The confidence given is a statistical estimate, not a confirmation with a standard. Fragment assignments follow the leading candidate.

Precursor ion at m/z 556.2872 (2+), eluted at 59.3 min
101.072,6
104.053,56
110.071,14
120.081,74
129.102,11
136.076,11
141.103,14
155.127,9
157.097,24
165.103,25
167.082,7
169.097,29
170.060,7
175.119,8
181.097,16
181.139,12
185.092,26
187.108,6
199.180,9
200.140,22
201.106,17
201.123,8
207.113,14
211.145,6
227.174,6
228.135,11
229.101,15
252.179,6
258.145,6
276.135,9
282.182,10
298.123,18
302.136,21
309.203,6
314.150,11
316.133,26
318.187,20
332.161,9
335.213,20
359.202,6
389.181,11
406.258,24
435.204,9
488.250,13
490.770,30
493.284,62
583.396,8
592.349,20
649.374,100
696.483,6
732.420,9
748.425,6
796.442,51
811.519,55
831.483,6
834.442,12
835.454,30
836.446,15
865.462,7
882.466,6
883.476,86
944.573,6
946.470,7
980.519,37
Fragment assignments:
y1: 181.139
y3: 335.213
y5: 493.284
y6: 592.349
y7: 649.374
y8: 796.442
y9: 883.476
y10: 980.519
y10(2+): 490.770
b2: 229.101
b3: 316.133
y3-NH3: 318.187
y9-H2O: 865.462
b3-H2O: 298.123
a2: 201.106
int GV-CO: 129.102
int AP-CO: 141.103
int GV: 157.097
int PS-H2O: 167.082
int AP: 169.097
int PS: 185.092
int VS: 187.108
int VSA: 258.145
int PSF-H2O: 314.150
int PSF: 332.161
int PSFG: 389.181
int PSFGV: 488.250
imm(M): 104.053
imm(F): 120.081
First choice: MPSFGVSAPGR(+6) (confidence 99%)
Formula: C42[13C]6H76N14O14S | Mass error: +1.0 ppm | Matched intensity: 66% | Cleavages seen: 8 of 10 | Observed mass: 1110.560 Da

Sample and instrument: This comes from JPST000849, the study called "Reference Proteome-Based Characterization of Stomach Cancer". The origin of the sample is Homo sapiens. The sample: strain: SNU-1; material: cells; health: stomach cancer; fraction: fraction 7. Digested with trypsin. Instrument: Q Exactive, HCD.